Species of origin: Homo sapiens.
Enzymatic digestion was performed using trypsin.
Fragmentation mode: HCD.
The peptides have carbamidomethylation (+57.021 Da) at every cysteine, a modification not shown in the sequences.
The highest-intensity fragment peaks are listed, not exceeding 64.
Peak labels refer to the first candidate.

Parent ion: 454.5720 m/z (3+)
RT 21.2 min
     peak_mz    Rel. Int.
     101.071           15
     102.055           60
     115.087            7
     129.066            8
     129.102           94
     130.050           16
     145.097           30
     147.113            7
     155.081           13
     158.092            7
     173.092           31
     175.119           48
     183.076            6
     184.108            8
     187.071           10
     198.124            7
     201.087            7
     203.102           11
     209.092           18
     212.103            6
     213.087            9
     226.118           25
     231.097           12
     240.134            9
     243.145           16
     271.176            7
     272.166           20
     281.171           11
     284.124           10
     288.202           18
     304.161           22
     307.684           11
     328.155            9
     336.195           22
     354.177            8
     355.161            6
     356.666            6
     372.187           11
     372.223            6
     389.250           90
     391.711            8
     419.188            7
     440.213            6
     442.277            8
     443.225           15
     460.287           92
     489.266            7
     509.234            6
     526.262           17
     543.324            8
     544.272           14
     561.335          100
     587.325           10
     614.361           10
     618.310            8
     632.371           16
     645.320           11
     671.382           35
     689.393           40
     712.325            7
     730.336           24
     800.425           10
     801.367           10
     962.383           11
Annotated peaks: 175.119 is y1 +R; 288.202 is y2 +L; 389.250 is y3 +T; 460.287 is y4 +A; 561.335 is y5 +T; 281.171 is y5²⁺; 632.371 is y6 +A; 689.393 is y7 +G; 243.145 is b2 +NK; 372.187 is b3 +E; 443.225 is b4 +A; 544.272 is b5 +T; 730.336 is b7 +EG; 801.367 is b8 +A; 158.092 is y1-NH3; 271.176 is y2-NH3; 372.223 is y3-NH3; 442.277 is y4-H2O; 543.324 is y5-H2O; 272.166 is y5-H2O²⁺; 614.361 is y6-H2O; 307.684 is y6-H2O²⁺; 671.382 is y7-H2O; 336.195 is y7-H2O²⁺; 800.425 is y8-H2O; 226.118 is b2-NH3; 354.177 is b3-H2O; 355.161 is b3-NH3; 526.262 is b5-H2O; 328.155 is b6-H2O²⁺; 712.325 is b7-H2O; 356.666 is b7-H2O²⁺; 101.071 is int(GA-CO); 129.066 is int(GA); 145.097 is int(AT-CO); 155.081 is int(AT-H2O); 173.092 is int(AT); 183.076 is int(EA-H2O); 187.071 is int(EG); 201.087 is int(EA); 203.102 is int(TE-CO); 213.087 is int(TE-H2O); 231.097 is int(TE); 102.055 is imm(E)
Interpretation: NKEATEGATATLR (0.99)
Mods: none
Monoisotopic mass: 1360.6947 Da
Precursor mass error: -0.4 ppm
Intensity explained: 77%
Species: Homo sapiens
Observed mass: 1360.694 Da
Order not fixed by the main ion series: N1-K2